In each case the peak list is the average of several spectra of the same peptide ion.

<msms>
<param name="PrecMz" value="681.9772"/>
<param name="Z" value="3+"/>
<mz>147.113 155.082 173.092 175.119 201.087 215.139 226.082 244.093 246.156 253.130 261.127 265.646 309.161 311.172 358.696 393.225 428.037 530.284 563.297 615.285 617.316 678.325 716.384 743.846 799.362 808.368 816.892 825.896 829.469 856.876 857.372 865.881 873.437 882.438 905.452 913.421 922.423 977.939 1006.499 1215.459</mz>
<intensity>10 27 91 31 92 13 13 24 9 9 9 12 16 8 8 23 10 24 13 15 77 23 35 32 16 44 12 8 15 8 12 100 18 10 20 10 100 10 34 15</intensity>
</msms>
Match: AELDEY(+79.97)REELVSHFAR (99%)
Modified residues: phosphorylation on Y6; Elemental formula: C86H131N24O32P; Theoretical neutral mass: 2042.9099 Da; Matched intensity: 75%; Bond coverage: 11 of 15; Protein match: Z-ring associated protein G (zapG, P0ADW3); Species: Escherichia coli
Peak annotations: y1 +R (175.12) | y2 +A (246.16) | y3 +F (393.23) | y4 +H (530.28) | y4++ (265.65) | y5 +S (617.32) | y5++ (309.16) | y6 +V (716.38) | y6++ (358.70) | y7 +L (829.47) | y11++ (743.85) | y12++ +E (808.37) | y13++ +D (865.88) | y14++ +L (922.42) | y14+++ (615.29) | b2 +AE (201.09) | b9 (1215.46) | y12-H2O++ (799.36) | y13-H2O++ (856.88) | y13-NH3++ (857.37) | y14-H2O++ (913.42) | y15-H2O++ (977.94) | a2 (173.09)

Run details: Species of origin: Escherichia coli. Fragmentation type: HCD.